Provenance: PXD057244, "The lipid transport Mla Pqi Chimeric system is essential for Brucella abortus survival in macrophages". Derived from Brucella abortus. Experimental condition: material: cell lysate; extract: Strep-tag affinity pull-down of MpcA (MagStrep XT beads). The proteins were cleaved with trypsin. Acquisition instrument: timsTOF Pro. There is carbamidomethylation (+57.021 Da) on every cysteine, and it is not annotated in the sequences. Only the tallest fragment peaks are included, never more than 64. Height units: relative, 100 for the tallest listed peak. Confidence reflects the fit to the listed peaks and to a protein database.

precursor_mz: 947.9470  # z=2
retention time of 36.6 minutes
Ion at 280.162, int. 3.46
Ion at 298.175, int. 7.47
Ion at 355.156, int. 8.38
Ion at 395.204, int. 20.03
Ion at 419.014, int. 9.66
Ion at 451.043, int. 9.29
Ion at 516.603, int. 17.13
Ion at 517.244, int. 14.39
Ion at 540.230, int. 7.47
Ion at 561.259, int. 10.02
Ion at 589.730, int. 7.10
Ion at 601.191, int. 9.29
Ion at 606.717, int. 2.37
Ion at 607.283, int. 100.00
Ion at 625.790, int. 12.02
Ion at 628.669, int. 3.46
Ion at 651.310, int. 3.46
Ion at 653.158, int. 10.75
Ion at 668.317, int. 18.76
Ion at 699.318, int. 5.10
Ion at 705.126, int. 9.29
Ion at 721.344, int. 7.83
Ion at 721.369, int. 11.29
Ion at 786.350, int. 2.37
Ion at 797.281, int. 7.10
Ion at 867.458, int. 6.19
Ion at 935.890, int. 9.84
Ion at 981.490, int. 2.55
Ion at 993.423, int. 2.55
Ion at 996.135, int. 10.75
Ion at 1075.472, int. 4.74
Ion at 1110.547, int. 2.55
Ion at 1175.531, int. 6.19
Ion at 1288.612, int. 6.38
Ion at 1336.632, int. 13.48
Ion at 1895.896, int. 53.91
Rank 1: ITTEDPEQNFIPDYGR (0.90)
PTMs: none | Formula: C83H123N21O30 | Precursor error: +2.6 ppm | Intensity explained: 38% | Bond coverage: 6 of 15 | Source protein: Pyruvate carboxylase (pyc, Q57BA2) | Species: Brucella abortus | Order not shown by the fragments: I1-D5, P6-E7, N9-F10, P12-D13, Y14-R16
Matched peaks:
Ion at 280.162, int. 3.46 <unknown>
Ion at 298.175, int. 7.47 <b3-H2O>
Ion at 355.156, int. 8.38 <unknown>
Ion at 395.204, int. 20.03 <y3>
Ion at 419.014, int. 9.66 <unknown>
Ion at 451.043, int. 9.29 <unknown>
Ion at 516.603, int. 17.13 <unknown>
Ion at 517.244, int. 14.39 <unknown>
Ion at 540.230, int. 7.47 <unknown>
Ion at 561.259, int. 10.02 <unknown>
Ion at 589.730, int. 7.10 <unknown>
Ion at 601.191, int. 9.29 <unknown>
Ion at 606.717, int. 2.37 <unknown>
Ion at 607.283, int. 100.00 <y5>
Ion at 625.790, int. 12.02 <unknown>
Ion at 628.669, int. 3.46 <unknown>
Ion at 651.310, int. 3.46 <unknown>
Ion at 653.158, int. 10.75 <unknown>
Ion at 668.317, int. 18.76 <y11^2>
Ion at 699.318, int. 5.10 <unknown>
Ion at 705.126, int. 9.29 <unknown>
Ion at 721.344, int. 7.83 <unknown>
Ion at 721.369, int. 11.29 <unknown>
Ion at 786.350, int. 2.37 <b7>
Ion at 797.281, int. 7.10 <unknown>
Ion at 867.458, int. 6.19 <unknown>
Ion at 935.890, int. 9.84 <unknown>
Ion at 981.490, int. 2.55 <y8>
Ion at 993.423, int. 2.55 <unknown>
Ion at 996.135, int. 10.75 <unknown>
Ion at 1075.472, int. 4.74 <unknown>
Ion at 1110.547, int. 2.55 <unknown>
Ion at 1175.531, int. 6.19 <b10>
Ion at 1288.612, int. 6.38 <b11>
Ion at 1336.632, int. 13.48 <unknown>
Ion at 1895.896, int. 53.91 <unknown>